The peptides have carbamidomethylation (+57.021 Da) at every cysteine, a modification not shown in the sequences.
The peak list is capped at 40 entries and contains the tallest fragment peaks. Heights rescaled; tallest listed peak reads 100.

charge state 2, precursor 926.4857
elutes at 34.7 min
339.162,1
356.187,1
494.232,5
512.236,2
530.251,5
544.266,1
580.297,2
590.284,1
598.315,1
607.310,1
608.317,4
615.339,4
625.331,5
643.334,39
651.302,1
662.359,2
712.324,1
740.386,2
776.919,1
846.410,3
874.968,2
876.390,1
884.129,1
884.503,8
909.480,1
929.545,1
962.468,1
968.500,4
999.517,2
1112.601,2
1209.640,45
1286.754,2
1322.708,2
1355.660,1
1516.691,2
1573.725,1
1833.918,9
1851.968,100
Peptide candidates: {"GGVSTQIPLDPALEEAVR": "probable"}
Modifications: none | Monoisotopic mass: 1850.9738 Da | Explained intensity: 79% | Cleavages seen: 5 of 17 | Protein match: DUF292-domain-containing protein (PDIGIT_LOCUS8198, A0A9W4XRR2) | Organism: Periconia digitata | Neutral mass: 1850.957 Da | Peptide ends: one end was not made by the enzyme
Peak identities: 512.236: b_6-H2O, 530.251: b_6, 615.339: a_7, 625.331: b_7-H2O, 643.334: b_7, 740.386: b_8, 968.500: b_10, 999.517: y_9, 1112.601: y_10, 1209.640: y_11, 1322.708: y_12, 1851.968: parent

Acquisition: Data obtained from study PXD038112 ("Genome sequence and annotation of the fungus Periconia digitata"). This one is from Periconia digitata. Sample details: strain: Y3 (CNCM I-4278); material: mycelium. enzyme=trypsin. The data come from timsTOF Pro.